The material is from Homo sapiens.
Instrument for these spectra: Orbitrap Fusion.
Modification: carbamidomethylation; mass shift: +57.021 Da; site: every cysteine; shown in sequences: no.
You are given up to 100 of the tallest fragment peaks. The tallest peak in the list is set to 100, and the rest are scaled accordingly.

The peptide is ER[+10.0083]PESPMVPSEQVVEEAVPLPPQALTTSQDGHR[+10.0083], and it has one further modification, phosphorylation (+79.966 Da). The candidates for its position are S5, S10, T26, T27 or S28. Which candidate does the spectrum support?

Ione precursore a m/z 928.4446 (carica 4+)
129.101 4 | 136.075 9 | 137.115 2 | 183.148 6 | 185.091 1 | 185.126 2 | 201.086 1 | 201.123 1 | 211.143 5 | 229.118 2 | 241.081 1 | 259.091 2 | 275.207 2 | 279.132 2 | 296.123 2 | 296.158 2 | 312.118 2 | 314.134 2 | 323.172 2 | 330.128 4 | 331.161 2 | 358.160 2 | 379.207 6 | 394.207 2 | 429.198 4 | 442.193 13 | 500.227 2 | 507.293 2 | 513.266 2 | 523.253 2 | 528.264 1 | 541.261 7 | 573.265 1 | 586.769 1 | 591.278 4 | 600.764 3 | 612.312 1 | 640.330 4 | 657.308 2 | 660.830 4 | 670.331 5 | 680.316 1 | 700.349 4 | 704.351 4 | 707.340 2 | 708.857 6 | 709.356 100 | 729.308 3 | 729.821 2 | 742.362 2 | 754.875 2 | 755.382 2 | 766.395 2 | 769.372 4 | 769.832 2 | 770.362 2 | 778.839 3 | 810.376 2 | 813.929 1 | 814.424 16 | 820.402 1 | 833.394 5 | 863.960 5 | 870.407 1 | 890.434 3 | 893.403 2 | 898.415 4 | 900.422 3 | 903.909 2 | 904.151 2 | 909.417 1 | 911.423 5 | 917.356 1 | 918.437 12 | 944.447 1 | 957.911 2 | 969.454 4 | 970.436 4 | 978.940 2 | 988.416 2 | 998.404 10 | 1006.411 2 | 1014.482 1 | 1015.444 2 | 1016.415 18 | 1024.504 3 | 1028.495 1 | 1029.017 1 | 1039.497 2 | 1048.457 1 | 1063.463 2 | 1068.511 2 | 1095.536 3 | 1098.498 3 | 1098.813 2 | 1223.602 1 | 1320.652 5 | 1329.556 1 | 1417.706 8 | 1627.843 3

The modified residue is S5: ER[+10.0083]PES[+79.9663]PMVPSEQVVEEAVPLPPQALTTSQDGHR[+10.0083]. Fits S5, not S10: b7 at 917.356 and b8 at 1016.415. y13++ at 709.356, y15++ at 814.424 and b8 at 1016.415 can be explained by S5 but not by T26. Looking at y13++ at 709.356, y15++ at 814.424 and b8 at 1016.415, the match is with S5, not with T27.

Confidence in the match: firm
Peak labels: 185.126 (y1), 379.207 (y3), 810.376 (y7), 911.423 (y8), 1024.504 (y9), 1095.536 (y10), 1223.602 (y11), 612.312 (y11++), 1320.652 (y12), 660.830 (y12++), 1417.706 (y13), 709.356 (y13++), 1627.843 (y15), 814.424 (y15++), 863.960 (y16++), 296.158 (b2), 917.356 (b7), 1016.415 (b8), 1329.556 (b11), 729.308 (b12++), 778.839 (b13++), 893.403 (y8-H2O), 700.349 (y13-H2O++), 279.132 (b2-NH3), 591.278 (b5-H3PO4), 918.437 (b8-H3PO4), 998.404 (b8-H2O), 680.316 (b12-H3PO4++), 769.832 (b13-H2O++), 988.416 (a8), 183.148 (int PL-CO), 185.091 (int PS), 201.086 (int EA), 201.123 (int VE-CO), 211.143 (int PL), 229.118 (int VE), 241.081 (int EE-H2O), 259.091 (int EE), 296.123 (int PSE-H2O), 312.118 (int EEA-H2O), 314.134 (int PSE), 323.172 (int PPQ), 330.128 (int EEA), 358.160 (int VEE), 394.207 (int PPQA), 429.198 (int VEEA), 442.193 (int PSEQ), 507.293 (int PPQAL), 541.261 (int PSEQV), 640.330 (int PSEQVV), 729.821 (b12++ iso1)